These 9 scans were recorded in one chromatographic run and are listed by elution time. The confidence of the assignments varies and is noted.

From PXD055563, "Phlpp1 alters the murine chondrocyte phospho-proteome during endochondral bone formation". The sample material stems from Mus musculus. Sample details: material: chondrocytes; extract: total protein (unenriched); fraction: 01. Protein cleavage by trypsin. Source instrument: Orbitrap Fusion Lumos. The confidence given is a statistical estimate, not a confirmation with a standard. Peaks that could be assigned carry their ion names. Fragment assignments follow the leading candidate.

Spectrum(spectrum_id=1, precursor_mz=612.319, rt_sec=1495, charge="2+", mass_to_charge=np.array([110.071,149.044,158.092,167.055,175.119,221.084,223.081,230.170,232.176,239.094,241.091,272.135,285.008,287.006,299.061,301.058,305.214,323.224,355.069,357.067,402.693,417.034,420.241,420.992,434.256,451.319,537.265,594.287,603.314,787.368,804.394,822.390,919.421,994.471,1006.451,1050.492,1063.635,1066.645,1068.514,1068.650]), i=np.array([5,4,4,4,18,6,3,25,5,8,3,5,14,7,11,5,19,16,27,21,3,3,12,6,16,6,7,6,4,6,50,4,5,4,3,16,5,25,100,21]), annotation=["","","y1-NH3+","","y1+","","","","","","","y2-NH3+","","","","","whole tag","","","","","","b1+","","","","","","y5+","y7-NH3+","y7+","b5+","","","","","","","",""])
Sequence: [+304.2071]-N[+0.9840]NSNSLNR
Est. probability: 99%

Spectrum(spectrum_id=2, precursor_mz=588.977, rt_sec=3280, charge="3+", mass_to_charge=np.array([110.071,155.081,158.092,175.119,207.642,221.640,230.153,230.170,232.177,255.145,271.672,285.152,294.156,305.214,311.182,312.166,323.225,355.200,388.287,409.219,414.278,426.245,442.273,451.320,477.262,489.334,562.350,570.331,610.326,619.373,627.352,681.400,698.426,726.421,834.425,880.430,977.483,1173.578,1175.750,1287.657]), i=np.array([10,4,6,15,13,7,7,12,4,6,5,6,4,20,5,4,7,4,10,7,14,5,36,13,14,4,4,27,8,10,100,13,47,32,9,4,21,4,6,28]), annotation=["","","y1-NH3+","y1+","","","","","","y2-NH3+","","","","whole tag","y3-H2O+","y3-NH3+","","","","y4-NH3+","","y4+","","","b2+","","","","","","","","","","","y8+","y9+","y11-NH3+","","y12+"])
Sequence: [+304.2071]-GDPGRPGFSYPGPR as its M+1 isotope
Est. probability: 90%

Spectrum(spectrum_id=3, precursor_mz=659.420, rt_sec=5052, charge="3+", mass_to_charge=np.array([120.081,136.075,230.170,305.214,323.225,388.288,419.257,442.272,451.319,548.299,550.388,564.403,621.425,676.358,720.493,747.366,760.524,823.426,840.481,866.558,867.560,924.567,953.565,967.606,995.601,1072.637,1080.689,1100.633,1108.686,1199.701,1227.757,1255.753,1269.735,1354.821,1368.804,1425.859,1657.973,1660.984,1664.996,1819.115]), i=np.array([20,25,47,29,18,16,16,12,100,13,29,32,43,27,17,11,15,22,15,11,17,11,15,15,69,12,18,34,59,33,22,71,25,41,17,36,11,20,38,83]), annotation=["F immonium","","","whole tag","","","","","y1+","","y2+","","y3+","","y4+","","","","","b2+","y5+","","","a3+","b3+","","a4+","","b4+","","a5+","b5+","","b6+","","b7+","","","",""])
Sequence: [+304.2071]-K[+304.2071]EEIFVAVK[+304.2071] as its M+1 isotope
Est. probability: 99%

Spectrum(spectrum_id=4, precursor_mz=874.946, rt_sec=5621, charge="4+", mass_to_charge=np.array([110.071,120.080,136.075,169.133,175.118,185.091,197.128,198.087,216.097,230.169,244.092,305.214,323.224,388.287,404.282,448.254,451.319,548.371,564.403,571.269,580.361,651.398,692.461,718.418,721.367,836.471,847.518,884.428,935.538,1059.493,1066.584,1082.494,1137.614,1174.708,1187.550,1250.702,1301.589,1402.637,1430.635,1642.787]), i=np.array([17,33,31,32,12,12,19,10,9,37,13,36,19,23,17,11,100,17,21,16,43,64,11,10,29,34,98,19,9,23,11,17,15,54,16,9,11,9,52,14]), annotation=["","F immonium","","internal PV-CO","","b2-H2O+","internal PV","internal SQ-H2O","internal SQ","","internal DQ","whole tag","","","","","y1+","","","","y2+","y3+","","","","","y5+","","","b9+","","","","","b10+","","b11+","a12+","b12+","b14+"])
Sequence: TTEELDRVDQNELVSASESQTGFLPVAEK[+304.2071]
Est. probability: 90%

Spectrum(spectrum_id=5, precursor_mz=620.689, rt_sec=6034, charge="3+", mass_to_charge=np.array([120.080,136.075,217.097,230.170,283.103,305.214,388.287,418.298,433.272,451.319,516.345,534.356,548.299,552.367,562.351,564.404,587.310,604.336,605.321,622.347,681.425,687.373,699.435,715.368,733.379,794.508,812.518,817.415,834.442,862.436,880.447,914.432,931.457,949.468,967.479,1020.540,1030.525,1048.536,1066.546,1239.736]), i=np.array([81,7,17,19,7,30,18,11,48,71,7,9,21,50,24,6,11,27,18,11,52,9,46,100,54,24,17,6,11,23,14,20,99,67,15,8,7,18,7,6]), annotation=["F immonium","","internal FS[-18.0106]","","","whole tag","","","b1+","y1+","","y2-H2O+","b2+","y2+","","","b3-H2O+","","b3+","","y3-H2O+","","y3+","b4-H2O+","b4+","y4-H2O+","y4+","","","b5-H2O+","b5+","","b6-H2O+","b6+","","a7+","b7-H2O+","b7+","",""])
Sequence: [+304.2071]-QDGQFS[-18.0106]VLFTK[+304.2071]
Est. probability: 85%

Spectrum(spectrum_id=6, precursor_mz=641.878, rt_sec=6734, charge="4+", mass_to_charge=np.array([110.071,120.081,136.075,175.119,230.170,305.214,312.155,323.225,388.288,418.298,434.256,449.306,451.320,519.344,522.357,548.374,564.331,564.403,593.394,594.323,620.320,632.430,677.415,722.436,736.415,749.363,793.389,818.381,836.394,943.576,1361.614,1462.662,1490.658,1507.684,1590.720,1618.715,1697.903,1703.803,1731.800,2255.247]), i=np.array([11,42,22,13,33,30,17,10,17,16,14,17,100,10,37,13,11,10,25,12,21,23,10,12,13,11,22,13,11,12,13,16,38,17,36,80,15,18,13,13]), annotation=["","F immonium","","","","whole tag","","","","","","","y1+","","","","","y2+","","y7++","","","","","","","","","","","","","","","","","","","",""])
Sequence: [+304.2071]-GIEK[+304.2071]PPFELPDFIK[+304.2071] and a sodium ion in place of a proton (+21.982 Da), position not fixed by the fragments
Est. probability: 40%

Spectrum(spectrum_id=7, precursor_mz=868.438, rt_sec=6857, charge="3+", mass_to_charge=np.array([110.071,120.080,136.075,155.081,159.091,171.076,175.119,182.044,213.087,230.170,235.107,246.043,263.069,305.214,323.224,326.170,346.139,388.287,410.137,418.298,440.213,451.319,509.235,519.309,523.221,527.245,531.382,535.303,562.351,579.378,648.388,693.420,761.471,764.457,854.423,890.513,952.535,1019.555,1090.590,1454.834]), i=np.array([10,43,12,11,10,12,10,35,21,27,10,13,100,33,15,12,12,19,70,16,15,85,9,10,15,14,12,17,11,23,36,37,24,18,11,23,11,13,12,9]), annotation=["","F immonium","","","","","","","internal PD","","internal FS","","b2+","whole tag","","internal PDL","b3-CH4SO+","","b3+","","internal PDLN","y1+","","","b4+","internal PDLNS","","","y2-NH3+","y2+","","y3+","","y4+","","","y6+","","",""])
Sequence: DM[+15.9949]FLQPDLNSLVDFSTANQK[+304.2071]
Est. probability: 90%

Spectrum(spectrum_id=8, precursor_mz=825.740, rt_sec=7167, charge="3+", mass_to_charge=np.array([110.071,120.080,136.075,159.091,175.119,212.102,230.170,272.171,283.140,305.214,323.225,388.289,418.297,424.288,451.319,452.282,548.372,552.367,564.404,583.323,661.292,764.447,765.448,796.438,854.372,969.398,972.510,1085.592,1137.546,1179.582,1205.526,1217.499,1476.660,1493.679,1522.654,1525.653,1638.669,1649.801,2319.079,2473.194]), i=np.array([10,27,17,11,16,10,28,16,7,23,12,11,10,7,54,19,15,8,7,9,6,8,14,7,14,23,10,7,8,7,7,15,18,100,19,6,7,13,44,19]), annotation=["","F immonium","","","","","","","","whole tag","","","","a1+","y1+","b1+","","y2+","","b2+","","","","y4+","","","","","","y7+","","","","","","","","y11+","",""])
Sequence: [+304.2071]-FMQDPMEIFVDDETK[+304.2071], carrying a sodium ion in place of a proton (+21.982 Da) at an undetermined site
Est. probability: 90%

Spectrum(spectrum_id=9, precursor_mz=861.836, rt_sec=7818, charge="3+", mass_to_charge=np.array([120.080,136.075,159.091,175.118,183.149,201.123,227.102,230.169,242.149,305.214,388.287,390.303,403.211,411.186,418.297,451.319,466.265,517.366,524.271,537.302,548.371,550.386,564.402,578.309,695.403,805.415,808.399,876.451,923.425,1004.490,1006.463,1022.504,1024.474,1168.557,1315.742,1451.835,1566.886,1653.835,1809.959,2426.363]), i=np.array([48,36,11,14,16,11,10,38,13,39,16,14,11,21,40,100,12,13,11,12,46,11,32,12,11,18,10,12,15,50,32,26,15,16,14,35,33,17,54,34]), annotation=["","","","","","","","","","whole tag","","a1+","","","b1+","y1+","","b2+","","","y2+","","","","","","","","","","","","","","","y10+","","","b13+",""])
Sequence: [+304.2071]-LVMEELLPTLQTDLLPK[+304.2071] and a sodium ion in place of a proton (+21.982 Da), position not fixed by the fragments
Est. probability: 40%